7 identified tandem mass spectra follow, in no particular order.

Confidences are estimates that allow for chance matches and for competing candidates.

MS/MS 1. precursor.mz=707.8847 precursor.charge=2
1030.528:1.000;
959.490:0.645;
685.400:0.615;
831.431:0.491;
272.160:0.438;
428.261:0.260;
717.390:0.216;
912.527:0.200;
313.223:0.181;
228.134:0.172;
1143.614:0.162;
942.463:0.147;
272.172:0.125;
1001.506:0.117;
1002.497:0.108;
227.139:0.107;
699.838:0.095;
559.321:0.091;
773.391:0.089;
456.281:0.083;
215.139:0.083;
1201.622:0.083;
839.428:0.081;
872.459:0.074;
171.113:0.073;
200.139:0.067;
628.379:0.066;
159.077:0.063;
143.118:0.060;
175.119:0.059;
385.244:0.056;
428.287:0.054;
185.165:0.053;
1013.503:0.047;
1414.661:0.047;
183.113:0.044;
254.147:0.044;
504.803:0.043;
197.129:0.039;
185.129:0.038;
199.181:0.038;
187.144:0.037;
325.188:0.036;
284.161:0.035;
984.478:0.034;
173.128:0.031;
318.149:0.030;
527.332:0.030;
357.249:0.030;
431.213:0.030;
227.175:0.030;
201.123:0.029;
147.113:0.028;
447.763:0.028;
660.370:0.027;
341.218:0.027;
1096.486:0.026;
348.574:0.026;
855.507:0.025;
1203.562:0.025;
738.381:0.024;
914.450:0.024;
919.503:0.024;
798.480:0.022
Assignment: SALLAQNGTSSLPR - 0.99
Assigned peaks: {"159.077": "b2", "173.128": "internal SL-CO", "175.119": "y1", "183.113": "internal SL-H2O", "185.129": "internal AL", "199.181": "internal LL-CO", "201.123": "internal SL", "227.175": "internal LL", "254.147": "b3-H2O", "272.160": "b3", "272.172": "y2", "357.249": "a4", "385.244": "b4", "428.287": "a5", "456.281": "b5", "559.321": "y5", "660.370": "y6", "717.390": "y7", "738.381": "b8-NH3", "831.431": "y8", "839.428": "b9-NH3", "942.463": "y9-NH3", "959.490": "y9", "1013.503": "b11-NH3", "1030.528": "b11", "1143.614": "b12"}

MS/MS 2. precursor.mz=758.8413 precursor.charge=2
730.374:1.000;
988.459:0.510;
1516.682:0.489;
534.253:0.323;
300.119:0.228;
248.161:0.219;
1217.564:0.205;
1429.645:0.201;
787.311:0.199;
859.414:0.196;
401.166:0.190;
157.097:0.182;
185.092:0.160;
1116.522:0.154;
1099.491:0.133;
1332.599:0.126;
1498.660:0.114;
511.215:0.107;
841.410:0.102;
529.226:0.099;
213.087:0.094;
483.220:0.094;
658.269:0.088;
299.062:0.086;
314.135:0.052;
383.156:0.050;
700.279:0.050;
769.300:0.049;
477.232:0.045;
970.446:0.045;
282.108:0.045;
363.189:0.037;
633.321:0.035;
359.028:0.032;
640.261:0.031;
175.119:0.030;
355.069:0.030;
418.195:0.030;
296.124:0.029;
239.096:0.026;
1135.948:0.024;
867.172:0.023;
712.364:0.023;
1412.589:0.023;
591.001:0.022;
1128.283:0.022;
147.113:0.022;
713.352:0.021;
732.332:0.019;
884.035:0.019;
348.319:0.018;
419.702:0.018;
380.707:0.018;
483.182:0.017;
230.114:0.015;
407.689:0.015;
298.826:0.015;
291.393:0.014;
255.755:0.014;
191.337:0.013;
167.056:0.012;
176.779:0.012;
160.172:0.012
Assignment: SPDTQEEPVGNDTK - 0.99
Assigned peaks: {"147.113": "y1", "157.097": "a2", "185.092": "b2", "213.087": "internal PD", "230.114": "internal TQ", "248.161": "y2", "282.108": "b3-H2O", "296.124": "internal PDT-H2O", "300.119": "b3", "314.135": "internal PDT", "363.189": "y3", "383.156": "b4-H2O", "401.166": "b4", "477.232": "y4", "483.220": "internal PVGND", "511.215": "b5-H2O", "529.226": "b5", "534.253": "y5", "633.321": "y6", "640.261": "b6-H2O", "658.269": "b6", "700.279": "internal PDTQEE", "712.364": "y7-H2O", "713.352": "y7-NH3", "730.374": "y7", "769.300": "b7-H2O", "787.311": "b7", "841.410": "y8-H2O", "859.414": "y8", "970.446": "y9-H2O", "988.459": "y9", "1099.491": "y10-NH3", "1116.522": "y10", "1217.564": "y11", "1332.599": "y12", "1429.645": "y13", "1516.682": "prec"}

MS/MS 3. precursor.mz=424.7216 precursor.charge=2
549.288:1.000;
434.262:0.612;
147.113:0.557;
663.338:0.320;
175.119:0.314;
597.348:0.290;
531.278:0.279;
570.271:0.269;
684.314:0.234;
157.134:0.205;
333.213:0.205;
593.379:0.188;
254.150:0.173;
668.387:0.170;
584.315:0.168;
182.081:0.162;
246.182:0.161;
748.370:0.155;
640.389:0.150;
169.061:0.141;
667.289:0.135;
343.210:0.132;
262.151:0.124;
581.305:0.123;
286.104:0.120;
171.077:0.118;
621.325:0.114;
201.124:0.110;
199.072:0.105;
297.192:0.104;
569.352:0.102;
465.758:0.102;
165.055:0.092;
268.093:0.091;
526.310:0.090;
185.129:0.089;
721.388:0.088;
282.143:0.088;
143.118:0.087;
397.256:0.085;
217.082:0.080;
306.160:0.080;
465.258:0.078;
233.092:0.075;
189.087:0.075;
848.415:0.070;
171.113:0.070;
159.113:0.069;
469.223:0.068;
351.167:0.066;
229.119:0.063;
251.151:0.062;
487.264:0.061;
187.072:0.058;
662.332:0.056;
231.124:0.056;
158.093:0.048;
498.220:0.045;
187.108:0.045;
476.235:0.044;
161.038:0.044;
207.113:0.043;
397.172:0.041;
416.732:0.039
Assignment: EGLDTSVK - 0.99
Assigned peaks: {"147.113": "y1", "169.061": "b2-H2O", "187.072": "b2", "246.182": "y2", "282.143": "b3-H2O", "333.213": "y3", "397.172": "b4-H2O", "434.262": "y4", "498.220": "b5-H2O", "531.278": "y5-H2O", "549.288": "y5"}

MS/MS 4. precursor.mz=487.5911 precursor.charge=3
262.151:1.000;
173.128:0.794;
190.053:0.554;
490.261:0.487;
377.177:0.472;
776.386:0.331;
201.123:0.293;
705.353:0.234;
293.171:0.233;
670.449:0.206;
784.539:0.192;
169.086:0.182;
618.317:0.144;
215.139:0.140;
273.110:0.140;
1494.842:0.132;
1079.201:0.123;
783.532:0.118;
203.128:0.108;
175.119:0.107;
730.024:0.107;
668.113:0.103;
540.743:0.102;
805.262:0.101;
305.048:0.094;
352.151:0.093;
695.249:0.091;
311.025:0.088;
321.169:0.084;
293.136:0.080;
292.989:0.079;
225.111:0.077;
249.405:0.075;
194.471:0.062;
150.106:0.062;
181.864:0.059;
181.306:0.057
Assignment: SLLEELASQLDSR - 0.99
Assigned peaks: {"173.128": "a2", "175.119": "y1", "201.123": "b2", "262.151": "y2", "377.177": "y3", "490.261": "y4", "618.317": "y5", "705.353": "y6", "776.386": "y7"}

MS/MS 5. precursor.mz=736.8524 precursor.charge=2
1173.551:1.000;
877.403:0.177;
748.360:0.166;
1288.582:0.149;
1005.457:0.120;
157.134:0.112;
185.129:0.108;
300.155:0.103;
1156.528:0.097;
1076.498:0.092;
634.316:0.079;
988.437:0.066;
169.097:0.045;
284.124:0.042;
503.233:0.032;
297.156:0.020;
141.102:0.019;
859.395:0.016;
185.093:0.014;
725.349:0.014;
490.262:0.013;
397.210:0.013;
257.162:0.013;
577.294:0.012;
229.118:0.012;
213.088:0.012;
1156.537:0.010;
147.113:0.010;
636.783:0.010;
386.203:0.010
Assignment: ALDPAQENGSSQQK - 0.99
Assigned peaks: {"141.102": "internal PA-CO", "147.113": "y1", "157.134": "a2", "169.097": "internal PA", "185.093": "internal DP-CO", "185.129": "b2", "213.088": "internal DP", "229.118": "internal LD", "257.162": "y2-H2O", "284.124": "internal DPA", "297.156": "internal PAQ", "300.155": "b3", "386.203": "y3-NH3", "397.210": "b4", "490.262": "y4", "503.233": "y9²⁺", "577.294": "y5", "634.316": "y6", "725.349": "b7", "748.360": "y7", "859.395": "y8-H2O", "877.403": "y8", "988.437": "y9-NH3", "1005.457": "y9", "1076.498": "y10", "1156.528": "y11-NH3", "1173.551": "y11", "1288.582": "y12"}

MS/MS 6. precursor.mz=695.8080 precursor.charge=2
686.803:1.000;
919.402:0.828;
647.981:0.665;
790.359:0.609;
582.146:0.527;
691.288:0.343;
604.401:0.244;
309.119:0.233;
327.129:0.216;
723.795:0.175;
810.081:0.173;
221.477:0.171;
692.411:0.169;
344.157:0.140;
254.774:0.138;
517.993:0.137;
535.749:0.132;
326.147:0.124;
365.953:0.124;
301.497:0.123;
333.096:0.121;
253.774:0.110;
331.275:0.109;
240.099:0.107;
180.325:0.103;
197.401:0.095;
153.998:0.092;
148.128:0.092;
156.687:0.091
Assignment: QSQQEVEEEER - 0.90
Assigned peaks: {"326.147": "b3-H2O", "327.129": "b3-NH3", "344.157": "b3", "686.803": "prec-H2O²⁺", "691.288": "y5", "790.359": "y6", "919.402": "y7"}

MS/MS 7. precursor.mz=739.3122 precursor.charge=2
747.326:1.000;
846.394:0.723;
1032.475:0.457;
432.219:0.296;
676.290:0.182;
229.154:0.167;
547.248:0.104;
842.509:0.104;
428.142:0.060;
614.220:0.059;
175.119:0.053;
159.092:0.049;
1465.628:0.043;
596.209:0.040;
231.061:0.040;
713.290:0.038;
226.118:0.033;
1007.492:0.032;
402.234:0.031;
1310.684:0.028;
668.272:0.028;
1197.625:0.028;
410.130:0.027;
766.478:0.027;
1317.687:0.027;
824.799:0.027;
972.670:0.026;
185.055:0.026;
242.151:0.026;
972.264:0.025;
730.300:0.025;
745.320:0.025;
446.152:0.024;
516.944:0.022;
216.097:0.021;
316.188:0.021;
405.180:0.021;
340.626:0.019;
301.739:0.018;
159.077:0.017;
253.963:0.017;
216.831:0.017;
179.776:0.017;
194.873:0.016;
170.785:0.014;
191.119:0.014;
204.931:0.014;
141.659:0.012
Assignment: DDGGTWVAEDAGER - 0.99
Assigned peaks: {"159.077": "internal GT", "159.092": "imm. W", "175.119": "y1", "216.097": "internal GGT", "231.061": "b2", "428.142": "b5-H2O", "432.219": "y4", "446.152": "b5", "547.248": "y5", "614.220": "b6-H2O", "676.290": "y6", "713.290": "b7-H2O", "730.300": "prec-H2O²⁺", "747.326": "y7", "846.394": "y8", "1032.475": "y9"}

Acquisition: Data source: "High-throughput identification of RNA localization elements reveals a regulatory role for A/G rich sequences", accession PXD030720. The sample was prepared from Mus musculus. The study identifies RNA sequence elements in mouse 3′ UTRs that direct transcripts to neurites, using a massively parallel reporter assay in neuronal cell lines. Proteins binding the identified localization elements were found by pull-down with desthiobiotinylated RNA probes from lysates of differentiated CAD or N2a cells, followed by LC-MS/MS. Protein digestion was performed with trypsin. The mass spectrometer used for acquisition was Q Exactive HF. Fragment m/z values are singly charged equivalents where a charge could be assigned, and as recorded otherwise.